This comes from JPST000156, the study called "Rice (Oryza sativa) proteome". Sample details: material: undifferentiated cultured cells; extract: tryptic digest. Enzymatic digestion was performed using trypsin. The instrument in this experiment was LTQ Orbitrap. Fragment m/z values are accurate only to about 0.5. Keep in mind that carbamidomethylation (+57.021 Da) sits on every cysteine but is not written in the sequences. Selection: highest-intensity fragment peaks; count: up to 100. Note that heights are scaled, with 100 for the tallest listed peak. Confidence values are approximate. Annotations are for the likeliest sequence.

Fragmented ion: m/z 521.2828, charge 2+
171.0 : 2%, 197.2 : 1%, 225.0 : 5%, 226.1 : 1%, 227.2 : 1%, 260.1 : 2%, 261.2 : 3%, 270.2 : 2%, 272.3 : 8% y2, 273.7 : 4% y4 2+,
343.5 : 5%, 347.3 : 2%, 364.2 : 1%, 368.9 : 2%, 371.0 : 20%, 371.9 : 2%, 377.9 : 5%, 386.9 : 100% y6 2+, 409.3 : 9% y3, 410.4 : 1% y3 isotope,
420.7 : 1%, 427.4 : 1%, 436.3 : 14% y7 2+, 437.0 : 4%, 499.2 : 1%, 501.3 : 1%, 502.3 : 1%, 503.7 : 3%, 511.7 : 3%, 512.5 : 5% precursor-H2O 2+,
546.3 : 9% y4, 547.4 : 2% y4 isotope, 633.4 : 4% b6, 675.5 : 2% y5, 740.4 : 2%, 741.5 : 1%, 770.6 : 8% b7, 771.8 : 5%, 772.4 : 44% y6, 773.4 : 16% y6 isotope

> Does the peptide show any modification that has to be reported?
No, nothing to report.

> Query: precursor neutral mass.
From (m/z − 1.00728) × 2 we get 1040.551 Da.

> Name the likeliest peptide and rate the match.
- GLVPEHHPR: 0.99

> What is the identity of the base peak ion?
m/z 386.9, ion y6 2+, the last 6 residues (PEHHPR), charge 2+.

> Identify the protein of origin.
Pyruvate decarboxylase 1 (PDC1, Q0DHF6), residues 290 to 298; number of other genes with the same peptide: 2.